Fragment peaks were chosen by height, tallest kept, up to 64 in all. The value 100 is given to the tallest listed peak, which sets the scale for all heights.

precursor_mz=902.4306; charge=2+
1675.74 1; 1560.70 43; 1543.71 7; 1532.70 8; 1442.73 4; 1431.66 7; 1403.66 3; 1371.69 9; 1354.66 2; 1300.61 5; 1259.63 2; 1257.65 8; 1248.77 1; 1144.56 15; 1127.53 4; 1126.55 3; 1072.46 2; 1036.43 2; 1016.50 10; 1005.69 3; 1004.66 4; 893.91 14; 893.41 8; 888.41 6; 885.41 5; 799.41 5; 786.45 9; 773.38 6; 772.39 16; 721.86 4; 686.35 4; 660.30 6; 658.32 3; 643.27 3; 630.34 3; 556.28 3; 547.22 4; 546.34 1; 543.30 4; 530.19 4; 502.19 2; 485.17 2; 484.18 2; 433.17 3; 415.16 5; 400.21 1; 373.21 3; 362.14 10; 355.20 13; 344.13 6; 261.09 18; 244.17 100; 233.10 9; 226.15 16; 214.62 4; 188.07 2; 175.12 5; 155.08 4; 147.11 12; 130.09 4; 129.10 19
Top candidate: METANLQDDRSGLEPK - confident, 99%
Calculated mass: 1802.8469 Da; Intensity explained: 82%; Bond coverage: 11 of 15; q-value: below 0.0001; Protein: PHD finger protein 3 (Phf3, B2RQG2); Position in protein: 447-462; Species: Mus musculus; Precursor neutral mass: 1802.847 Da
Peak annotations: 129.10 (y1-H2O) | 130.09 (y1-NH3) | 147.11 (y1) | 226.15 (y2-H2O) | 233.10 (a2) | 244.17 (y2) | 261.09 (b2) | 344.13 (b3-H2O) | 355.20 (y3-H2O) | 362.14 (b3) | 373.21 (y3) | 415.16 (b4-H2O) | 433.17 (b4) | 530.19 (b5-NH3) | 547.22 (b5) | 630.34 (y6) | 643.27 (b6-NH3) | 660.30 (b6) | 686.35 (y12^2) | 721.86 (y13^2) | 772.39 (y14^2) | 786.45 (y7) | 893.91 (p-NH3^2) | 1016.50 (y9) | 1126.55 (y10-H2O) | 1127.53 (y10-NH3) | 1144.56 (y10) | 1257.65 (y11) | 1354.66 (y12-NH3) | 1371.69 (y12) | 1403.66 (a13) | 1431.66 (b13) | 1442.73 (y13) | 1532.70 (a14) | 1560.70 (b14)

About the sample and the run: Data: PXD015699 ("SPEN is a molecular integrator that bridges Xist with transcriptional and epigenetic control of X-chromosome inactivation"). The analysed material came from Mus musculus. Nuclear extracts from 50 million cells, sonication and Benzonase digestion, overnight GFP-trap magnetic agarose immunoprecipitation, five washes. Sample details: material: nuclear extract; extract: GFP-trap immunoprecipitate. The digest was prepared with trypsin. Note that the data were acquired on Q Exactive HF-X with HCD fragmentation.